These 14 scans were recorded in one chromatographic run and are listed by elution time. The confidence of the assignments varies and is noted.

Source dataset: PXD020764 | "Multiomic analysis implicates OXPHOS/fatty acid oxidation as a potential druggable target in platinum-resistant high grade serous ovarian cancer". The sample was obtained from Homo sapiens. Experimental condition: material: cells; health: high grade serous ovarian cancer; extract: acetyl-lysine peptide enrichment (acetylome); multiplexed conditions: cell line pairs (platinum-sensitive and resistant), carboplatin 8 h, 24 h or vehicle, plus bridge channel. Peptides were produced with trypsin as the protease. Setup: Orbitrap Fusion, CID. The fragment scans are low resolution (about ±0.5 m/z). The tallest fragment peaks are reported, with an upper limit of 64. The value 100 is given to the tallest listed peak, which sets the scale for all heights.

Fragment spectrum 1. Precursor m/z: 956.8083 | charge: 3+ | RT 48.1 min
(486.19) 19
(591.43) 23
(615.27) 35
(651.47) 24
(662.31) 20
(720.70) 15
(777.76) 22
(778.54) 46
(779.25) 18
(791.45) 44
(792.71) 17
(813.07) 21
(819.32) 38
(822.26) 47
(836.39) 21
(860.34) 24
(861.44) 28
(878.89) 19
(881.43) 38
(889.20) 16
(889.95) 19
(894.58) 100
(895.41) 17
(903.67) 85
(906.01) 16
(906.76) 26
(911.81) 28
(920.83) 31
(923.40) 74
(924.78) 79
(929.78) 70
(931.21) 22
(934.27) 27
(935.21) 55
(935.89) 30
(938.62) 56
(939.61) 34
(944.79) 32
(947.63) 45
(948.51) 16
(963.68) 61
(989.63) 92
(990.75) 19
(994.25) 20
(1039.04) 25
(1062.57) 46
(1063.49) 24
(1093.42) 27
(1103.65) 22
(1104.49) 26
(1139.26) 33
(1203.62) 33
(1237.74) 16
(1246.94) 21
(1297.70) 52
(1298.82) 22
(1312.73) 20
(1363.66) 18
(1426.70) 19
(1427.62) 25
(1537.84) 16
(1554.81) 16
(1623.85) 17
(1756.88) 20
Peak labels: y3 (591.43), b4 (651.47), y4 (662.31), b11 2+ (720.70), b12 2+ (778.54), y5 (791.45), b13-H2O 2+ (813.07), b13 2+ (822.26), b6 (881.43), b14-H2O 2+ (894.58), b14 2+ (903.67), b7 (938.62), b7 iso1 (939.61), y7 (963.68), y16 2+ (994.25), b17 2+ (1039.04), y8 (1062.57), y8 iso1 (1063.49), b18 2+ (1103.65), b19 2+ (1139.26), b21-H2O 2+ (1237.74), b21 2+ (1246.94), y10 (1312.73), y11 (1427.62), b12-H2O (1537.84)
Suggested sequence: (+229.16)-HQGVMVGM(+15.99)GQK(+42.01)DSYVGDEAQSK(+229.16) selected as M+1, 85%; (+229.16)-HQGVM(+15.99)VGMGQK(+42.01)DSYVGDEAQSK(+229.16) selected as M+1, 10%
Modifications: a TMT 6/10/11-plex tag on the N-terminus, oxidation on M8, acetylation on K11 and a TMT 6/10/11-plex tag on K22; Formula: C115[13C]8H197N31[15N]2O41S2

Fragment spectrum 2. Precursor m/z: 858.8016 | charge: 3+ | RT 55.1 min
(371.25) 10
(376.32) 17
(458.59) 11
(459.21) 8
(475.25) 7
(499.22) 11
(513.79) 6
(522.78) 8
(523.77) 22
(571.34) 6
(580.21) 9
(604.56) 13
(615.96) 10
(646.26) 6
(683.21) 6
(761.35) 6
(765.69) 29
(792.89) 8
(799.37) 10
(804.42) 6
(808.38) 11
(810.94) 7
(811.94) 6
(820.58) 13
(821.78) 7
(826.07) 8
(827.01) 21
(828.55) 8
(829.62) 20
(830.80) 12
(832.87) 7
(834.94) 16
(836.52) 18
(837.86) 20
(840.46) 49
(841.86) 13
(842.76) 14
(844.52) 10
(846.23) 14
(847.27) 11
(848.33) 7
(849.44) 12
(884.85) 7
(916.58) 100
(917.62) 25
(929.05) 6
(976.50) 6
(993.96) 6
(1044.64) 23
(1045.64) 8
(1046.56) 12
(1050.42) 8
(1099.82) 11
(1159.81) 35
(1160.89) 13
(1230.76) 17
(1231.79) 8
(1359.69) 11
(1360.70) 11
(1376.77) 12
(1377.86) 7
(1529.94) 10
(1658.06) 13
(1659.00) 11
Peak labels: none made
Suggested sequence: unidentified

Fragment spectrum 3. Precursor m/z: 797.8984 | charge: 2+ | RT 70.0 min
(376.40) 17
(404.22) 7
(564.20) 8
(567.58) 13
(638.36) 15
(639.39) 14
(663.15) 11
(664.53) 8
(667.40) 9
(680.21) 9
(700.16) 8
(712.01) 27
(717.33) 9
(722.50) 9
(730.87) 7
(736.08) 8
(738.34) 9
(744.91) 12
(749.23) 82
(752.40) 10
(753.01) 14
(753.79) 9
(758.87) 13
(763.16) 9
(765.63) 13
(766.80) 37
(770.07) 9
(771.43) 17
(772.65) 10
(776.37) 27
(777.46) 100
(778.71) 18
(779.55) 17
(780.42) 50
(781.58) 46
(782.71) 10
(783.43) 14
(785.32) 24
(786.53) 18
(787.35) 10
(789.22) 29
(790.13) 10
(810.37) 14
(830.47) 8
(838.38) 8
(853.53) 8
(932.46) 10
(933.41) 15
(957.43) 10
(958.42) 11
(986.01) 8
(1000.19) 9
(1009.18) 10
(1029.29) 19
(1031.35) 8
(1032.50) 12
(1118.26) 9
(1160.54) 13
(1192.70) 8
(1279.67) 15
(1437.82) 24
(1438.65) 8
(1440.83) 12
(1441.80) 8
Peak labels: a2 (376.40), b2 (404.22), y4 (564.20), b4 (638.36), y5 (663.15), b5 (785.32), y6 (810.37), b6 (932.46), y7 (957.43), b7 (1031.35)
Suggested sequence: (+229.16)-SSYAFFVQTC(+57.02)R, 85%; none of these, 15%
Modifications: a TMT 6/10/11-plex tag on the N-terminus and carbamidomethylation on C10; Formula: C69[13C]4H108N17[15N]O20S

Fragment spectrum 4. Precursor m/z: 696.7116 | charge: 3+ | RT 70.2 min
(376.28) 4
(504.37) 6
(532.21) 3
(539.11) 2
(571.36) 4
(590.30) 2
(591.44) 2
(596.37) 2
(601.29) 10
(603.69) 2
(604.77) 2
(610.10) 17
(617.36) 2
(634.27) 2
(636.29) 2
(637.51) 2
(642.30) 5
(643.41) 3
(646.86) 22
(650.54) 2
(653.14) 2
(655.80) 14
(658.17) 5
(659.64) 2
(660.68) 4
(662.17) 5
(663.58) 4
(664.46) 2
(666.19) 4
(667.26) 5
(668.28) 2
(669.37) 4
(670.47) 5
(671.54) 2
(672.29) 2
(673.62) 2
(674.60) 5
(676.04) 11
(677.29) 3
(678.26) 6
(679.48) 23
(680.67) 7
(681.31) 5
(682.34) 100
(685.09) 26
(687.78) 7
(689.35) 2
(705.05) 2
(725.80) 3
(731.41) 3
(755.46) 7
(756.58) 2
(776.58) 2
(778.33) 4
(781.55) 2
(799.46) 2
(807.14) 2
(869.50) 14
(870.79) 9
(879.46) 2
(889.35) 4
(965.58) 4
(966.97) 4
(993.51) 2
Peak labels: none made
Suggested sequence: not identified

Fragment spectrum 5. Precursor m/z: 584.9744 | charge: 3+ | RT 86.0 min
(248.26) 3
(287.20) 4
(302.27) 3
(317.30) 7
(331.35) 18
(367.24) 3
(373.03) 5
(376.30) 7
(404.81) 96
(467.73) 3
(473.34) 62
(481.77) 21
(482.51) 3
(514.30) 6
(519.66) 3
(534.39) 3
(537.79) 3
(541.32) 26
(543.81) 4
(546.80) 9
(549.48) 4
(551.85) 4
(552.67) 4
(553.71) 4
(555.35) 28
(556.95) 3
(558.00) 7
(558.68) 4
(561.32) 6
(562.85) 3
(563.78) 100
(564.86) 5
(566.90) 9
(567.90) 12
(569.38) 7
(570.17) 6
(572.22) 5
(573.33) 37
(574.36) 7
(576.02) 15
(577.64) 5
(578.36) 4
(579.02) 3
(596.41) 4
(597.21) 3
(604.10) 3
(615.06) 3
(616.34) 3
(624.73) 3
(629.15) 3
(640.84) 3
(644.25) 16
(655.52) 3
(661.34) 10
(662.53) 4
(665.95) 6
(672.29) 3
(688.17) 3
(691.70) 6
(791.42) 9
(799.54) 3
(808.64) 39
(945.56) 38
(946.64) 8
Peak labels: b3 2+ (331.35), b1 (367.24), b4 2+ (404.81), y9 2+ (473.34), b6 2+ (481.77), b2 (514.30), y10 2+ (546.80), b7 2+ or y5-H2O (555.35), y5 (573.33), y5 iso1 (574.36), y6 (644.25), b3 (661.34), b3 iso1 (662.53), y7 (791.42), y9 (945.56), y9 iso1 (946.64)
Suggested sequence: (+229.16)-HFFM(+15.99)PGFAPLTSR, 99%
Modifications: a TMT 6/10/11-plex tag on the N-terminus and oxidation on M4; Formula: C80[13C]4H122N19[15N]O19S

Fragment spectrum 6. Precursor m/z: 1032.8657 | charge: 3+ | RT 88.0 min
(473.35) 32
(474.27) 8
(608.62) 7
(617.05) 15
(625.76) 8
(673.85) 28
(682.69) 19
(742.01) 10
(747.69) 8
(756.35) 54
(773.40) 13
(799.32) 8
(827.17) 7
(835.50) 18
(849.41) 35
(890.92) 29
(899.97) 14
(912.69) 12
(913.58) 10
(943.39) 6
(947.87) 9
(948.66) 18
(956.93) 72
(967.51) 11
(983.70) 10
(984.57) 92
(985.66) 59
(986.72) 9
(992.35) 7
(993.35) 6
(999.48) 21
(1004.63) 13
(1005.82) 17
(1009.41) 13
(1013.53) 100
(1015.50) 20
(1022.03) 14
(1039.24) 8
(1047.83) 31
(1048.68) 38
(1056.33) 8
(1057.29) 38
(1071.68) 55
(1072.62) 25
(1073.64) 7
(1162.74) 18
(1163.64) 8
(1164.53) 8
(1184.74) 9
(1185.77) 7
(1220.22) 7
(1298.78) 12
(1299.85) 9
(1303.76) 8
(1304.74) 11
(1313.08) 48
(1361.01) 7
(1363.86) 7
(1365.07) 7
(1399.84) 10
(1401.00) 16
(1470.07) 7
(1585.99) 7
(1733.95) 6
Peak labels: y2 (473.35), b12-H2O 2+ (747.69), b12 2+ (756.35), y6 (773.40), b6 (799.32), b13 2+ (849.41), b14-H2O 2+ (890.92), b14 2+ (899.97), b7 (912.69), b15 2+ (956.93), y8 (984.57), y8 iso1 (985.66), a8 (999.48), b16-H2O 2+ (1004.63), b8-H2O (1009.41), b16 2+ (1013.53), b17 2+ (1057.29), y9 (1071.68), y9 iso1 (1072.62), b19 2+ (1162.74), y10 (1184.74), y10 iso1 (1185.77), y11 (1298.78), y11 iso1 (1299.85), y23 2+ or b23-H2O 2+ (1303.76), b23 2+ (1313.08), y12 (1399.84), y13 (1585.99)
Suggested sequence: (+229.16)-FNGGGHIN(+0.98)HSIFWTNLSPNGGGEPK(+229.16), 60%; (+229.16)-FN(+0.98)GGGHINHSIFWTNLSPNGGGEPK(+229.16), 20%; none of these, 20%

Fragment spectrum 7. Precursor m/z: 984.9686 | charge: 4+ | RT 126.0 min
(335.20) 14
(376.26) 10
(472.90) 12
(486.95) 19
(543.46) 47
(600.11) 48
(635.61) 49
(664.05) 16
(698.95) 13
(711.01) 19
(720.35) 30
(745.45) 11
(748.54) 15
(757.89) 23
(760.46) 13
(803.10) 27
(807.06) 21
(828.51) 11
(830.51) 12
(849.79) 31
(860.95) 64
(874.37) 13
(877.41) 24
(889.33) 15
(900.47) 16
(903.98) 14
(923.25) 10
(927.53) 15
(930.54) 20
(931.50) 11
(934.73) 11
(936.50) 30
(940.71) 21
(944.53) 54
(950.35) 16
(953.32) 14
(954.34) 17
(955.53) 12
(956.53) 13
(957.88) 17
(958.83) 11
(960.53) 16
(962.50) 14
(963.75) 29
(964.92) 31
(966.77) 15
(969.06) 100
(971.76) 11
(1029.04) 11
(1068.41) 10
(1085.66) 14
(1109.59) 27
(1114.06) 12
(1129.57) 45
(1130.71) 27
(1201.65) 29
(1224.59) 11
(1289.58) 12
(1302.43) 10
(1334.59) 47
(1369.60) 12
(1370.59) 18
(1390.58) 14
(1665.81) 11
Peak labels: y2 (335.20), b7 2+ (486.95), b8 2+ (543.46), b9 2+ (600.11), b10 2+ (635.61), b11 2+ (664.05), b18 3+ (720.35), b12 2+ (745.45), b19 3+ (757.89), y5 (760.46), b13 2+ (803.10), b20 3+ (807.06), b21 3+ (849.79), b14 2+ (860.95), y6 (874.37), b16 2+ (962.50), b24 3+ (969.06), b8 (1085.66), b28 3+ (1114.06), y9 (1129.57), y9 iso1 (1130.71), y10 (1289.58), y23 2+ (1369.60), y11 (1390.58), y13 (1665.81)
Suggested sequence: (+229.16)-RPYGVGLLIAGYDDM(+15.99)GPHIFQTC(+57.02)PSANYFDC(+57.02)R selected as M+1, 90%
Modifications: a TMT 6/10/11-plex tag on the N-terminus, oxidation on M15, carbamidomethylation on C23 and carbamidomethylation on C31; Formula: C172[13C]4H260N45[15N]O51S3; Organism: Homo sapiens

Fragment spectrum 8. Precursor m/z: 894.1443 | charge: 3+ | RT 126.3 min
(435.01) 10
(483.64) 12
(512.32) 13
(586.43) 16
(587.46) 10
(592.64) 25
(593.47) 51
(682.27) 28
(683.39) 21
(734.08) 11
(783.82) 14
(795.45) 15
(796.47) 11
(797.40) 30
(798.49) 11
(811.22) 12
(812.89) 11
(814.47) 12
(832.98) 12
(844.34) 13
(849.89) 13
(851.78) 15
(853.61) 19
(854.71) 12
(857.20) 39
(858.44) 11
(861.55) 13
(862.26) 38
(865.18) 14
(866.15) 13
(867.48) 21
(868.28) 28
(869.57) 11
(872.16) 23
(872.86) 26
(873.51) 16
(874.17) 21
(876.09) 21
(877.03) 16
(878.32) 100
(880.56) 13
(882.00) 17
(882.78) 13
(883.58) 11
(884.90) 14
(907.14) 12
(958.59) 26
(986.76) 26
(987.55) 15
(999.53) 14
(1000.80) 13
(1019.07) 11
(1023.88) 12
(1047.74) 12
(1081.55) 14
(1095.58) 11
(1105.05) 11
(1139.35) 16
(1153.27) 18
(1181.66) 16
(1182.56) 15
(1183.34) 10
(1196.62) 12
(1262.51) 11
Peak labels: y4 (512.32), b3 (586.43), y6 (682.27), y7 (795.45), b5 (797.40), b5 iso1 (798.49), b14 2+ (857.20), b7 (999.53), y10 (1181.66), y10 iso1 (1182.56)
Suggested sequence: (+229.16)-QDLPNAMNAAEITDK(+42.01)LGLHSLR selected as M+2, 98%
Modifications: a TMT 6/10/11-plex tag on the N-terminus and acetylation on K15; Formula: C112[13C]4H193N32[15N]O37S

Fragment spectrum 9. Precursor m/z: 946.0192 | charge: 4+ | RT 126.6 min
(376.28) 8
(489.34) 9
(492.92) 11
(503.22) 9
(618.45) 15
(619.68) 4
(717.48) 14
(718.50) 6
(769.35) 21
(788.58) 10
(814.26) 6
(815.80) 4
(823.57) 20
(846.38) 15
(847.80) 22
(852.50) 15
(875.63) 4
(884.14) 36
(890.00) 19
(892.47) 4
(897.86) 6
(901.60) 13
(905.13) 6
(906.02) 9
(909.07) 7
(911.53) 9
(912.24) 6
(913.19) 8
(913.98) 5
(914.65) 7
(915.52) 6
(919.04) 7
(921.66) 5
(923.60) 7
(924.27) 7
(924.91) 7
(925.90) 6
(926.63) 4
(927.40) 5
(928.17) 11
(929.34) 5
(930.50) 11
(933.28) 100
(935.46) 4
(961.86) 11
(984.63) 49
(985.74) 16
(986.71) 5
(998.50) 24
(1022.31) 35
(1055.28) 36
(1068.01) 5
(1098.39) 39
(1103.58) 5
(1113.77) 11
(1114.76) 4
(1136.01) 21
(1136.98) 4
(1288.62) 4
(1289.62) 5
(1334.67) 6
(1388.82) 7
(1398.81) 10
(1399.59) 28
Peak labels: y1 (376.28), y2 (489.34), y7 2+ (492.92), y3 (618.45), y4 (717.48), y4 iso1 (718.50), b12 2+ (769.35), y5 (788.58), b14 2+ (847.80), b21 3+ (852.50), b22 3+ (890.00), y23 3+ (928.17), b23 3+ (933.28), b16 2+ (961.86), y7 (984.63), y7 iso1 (985.74), b25 3+ (998.50), b26 3+ (1022.31), b27 3+ (1055.28), b28 3+ (1098.39), y8 (1113.77), y8 iso1 (1114.76), b29 3+ (1136.01), b23 2+ (1398.81)
Suggested sequence: (+229.16)-SVVLM(+15.99)SHLGRPDGVPMPDK(+42.01)YSLEPVAVELK(+229.16) selected as M+1, 70%; (+229.16)-SVVLMSHLGRPDGVPM(+15.99)PDK(+42.01)YSLEPVAVELK(+229.16) selected as M+1, 10%; (+229.16)-SVVLMSHLGRP(+15.99)DGVPMPDK(+42.01)YSLEPVAVELK(+229.16) selected as M+1, 5%; none of these, 15%
Organism: Homo sapiens

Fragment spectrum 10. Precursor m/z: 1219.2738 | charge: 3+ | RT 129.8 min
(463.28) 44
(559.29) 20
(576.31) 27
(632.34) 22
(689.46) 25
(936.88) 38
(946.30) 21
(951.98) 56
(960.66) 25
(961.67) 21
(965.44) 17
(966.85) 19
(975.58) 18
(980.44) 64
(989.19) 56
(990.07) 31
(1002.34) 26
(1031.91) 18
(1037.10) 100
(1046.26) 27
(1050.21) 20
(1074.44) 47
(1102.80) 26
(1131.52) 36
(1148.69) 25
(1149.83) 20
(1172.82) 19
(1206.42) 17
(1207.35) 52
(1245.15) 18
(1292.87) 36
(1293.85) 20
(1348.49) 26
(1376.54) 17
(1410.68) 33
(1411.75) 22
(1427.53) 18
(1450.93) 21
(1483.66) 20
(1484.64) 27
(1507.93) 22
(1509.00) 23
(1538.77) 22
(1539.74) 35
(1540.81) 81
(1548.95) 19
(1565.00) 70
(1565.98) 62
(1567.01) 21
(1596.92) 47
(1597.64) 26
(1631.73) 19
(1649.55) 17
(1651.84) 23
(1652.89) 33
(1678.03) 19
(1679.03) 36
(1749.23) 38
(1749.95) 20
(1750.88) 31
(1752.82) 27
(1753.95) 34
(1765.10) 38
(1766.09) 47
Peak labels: y2 (463.28), b3 (559.29), y4 (689.46), y18 2+ (951.98), y7 (960.66), y19 2+ (1002.34), y9 (1148.69), y9 iso1 (1149.83), y11 (1292.87), y11 iso1 (1293.85), y13 (1450.93), b28 2+ (1484.64), y14 (1507.93), y14 iso1 (1509.00), b12 or b29 2+ (1540.81), y15 (1565.00), y15 iso1 (1565.98), b30 2+ (1597.64), y31 2+ (1649.55), y16 (1678.03), y17 (1765.10), y17 iso1 (1766.09)
Suggested sequence: (+229.16)-EAESCDCLQGFQLTHSLGGGTGSGMGTLLISK(+229.16), 90%; (+229.16)-EAESCDCLQGFQLTHSLGGGTGSGMGTLLLSK(+229.16), 5%
Modifications: a TMT 6/10/11-plex tag on the N-terminus and a TMT 6/10/11-plex tag on K32; Formula: C149[13C]8H257N39[15N]2O52S3

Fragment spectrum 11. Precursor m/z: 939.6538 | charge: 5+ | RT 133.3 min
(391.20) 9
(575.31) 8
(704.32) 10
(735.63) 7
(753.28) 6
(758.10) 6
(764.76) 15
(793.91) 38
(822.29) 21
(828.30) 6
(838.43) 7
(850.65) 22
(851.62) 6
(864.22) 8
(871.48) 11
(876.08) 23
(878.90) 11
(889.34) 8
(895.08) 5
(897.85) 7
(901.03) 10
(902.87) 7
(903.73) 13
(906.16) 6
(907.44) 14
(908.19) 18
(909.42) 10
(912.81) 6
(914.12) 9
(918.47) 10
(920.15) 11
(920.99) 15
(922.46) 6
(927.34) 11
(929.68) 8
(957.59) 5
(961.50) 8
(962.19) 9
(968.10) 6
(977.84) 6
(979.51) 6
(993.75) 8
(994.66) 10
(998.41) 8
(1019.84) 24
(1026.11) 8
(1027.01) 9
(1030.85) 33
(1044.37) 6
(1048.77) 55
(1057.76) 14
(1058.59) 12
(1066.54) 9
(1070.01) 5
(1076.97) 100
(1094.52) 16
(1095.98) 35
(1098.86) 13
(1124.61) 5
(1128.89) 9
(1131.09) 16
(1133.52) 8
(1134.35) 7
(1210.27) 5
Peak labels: y3 (391.20), y5 (575.31), y6 (704.32), b14 2+ (929.68), b26 3+ (1057.76), y9 (1066.54)
Suggested sequence: (+229.16)-QTGRPEMVVGWYHSHPGFGC(+57.02)WLSGVDINTQQSFEALSER selected as M+2, 85%; none of these, 15%
Modifications: a TMT 6/10/11-plex tag on the N-terminus and carbamidomethylation on C20; Formula: C205[13C]4H308N57[15N]O62S2; Organism: Homo sapiens

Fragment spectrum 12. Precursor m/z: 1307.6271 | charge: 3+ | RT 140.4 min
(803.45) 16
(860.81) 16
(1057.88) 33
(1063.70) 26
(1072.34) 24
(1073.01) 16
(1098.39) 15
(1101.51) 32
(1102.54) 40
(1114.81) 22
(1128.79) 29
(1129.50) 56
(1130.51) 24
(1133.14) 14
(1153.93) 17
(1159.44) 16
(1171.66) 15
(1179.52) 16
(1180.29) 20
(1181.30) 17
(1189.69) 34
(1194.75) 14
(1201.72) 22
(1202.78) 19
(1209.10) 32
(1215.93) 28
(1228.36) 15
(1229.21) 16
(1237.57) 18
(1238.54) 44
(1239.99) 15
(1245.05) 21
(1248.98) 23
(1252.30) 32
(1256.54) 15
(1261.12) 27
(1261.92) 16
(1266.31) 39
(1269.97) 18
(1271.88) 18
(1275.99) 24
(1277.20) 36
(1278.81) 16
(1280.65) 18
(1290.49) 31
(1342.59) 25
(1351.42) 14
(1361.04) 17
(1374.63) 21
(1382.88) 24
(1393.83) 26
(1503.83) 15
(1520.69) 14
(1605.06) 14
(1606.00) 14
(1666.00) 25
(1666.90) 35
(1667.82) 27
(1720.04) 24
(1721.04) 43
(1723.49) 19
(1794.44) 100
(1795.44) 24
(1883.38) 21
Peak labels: b19 2+ (1101.51), y9 (1102.54), y10-H2O (1171.66), y10 (1189.69), b8-NH3 (1194.75), y14 (1720.04)
Suggested sequence: (+229.16)-GENLYYEIGASEGSPYSGPTRSWSPFRSMPPDR selected as M+1, 25%; (+229.16)-RPYGVGLLIAGYDDMGPHIFQTC(+57.02)PSANYFDC(+57.02)R selected as M+1, 15%; none of these, 60%

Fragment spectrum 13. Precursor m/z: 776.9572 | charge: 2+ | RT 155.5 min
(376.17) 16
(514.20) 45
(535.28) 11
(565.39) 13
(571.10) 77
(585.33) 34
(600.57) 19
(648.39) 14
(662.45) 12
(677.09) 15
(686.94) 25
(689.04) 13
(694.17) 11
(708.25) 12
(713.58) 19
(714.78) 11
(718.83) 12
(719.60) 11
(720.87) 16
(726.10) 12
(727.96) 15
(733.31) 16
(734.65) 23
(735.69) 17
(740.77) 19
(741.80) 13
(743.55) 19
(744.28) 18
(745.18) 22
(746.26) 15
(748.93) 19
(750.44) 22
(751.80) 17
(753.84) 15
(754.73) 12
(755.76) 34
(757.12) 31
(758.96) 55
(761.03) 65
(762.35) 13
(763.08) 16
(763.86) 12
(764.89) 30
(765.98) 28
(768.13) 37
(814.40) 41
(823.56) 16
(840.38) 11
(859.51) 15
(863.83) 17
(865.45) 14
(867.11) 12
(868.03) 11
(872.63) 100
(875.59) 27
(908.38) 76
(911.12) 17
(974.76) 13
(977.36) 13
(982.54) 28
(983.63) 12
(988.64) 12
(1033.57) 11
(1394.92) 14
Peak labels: b3 (535.28), y5 (565.39), b4 (648.39), b5-H2O (744.28), b5 (762.35), precursor-H2O 2+ (768.13), b6 (875.59), b7 (988.64)
Suggested sequence: (+229.16)-SAFLNLIGFVSR, 25%; (+229.16)-QAFINM(+15.99)ARK(+229.16), 15%; none of these, 60%

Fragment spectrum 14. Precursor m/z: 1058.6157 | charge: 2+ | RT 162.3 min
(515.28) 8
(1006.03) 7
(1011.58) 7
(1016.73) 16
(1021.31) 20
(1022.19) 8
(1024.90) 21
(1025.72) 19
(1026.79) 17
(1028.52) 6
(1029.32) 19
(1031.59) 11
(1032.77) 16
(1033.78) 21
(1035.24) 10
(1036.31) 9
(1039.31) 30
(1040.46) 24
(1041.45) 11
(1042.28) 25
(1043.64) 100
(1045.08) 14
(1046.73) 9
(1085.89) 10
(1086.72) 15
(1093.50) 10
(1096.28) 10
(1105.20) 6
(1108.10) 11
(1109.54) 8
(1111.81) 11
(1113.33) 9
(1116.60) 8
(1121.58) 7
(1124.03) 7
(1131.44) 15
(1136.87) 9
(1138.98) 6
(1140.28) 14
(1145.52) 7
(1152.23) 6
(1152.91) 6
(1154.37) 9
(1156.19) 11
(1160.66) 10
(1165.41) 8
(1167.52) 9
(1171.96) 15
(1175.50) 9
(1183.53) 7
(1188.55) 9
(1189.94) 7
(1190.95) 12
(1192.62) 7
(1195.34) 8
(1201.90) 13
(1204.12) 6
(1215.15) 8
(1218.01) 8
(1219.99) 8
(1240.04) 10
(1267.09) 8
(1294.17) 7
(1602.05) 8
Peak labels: none made
Suggested sequence: unknown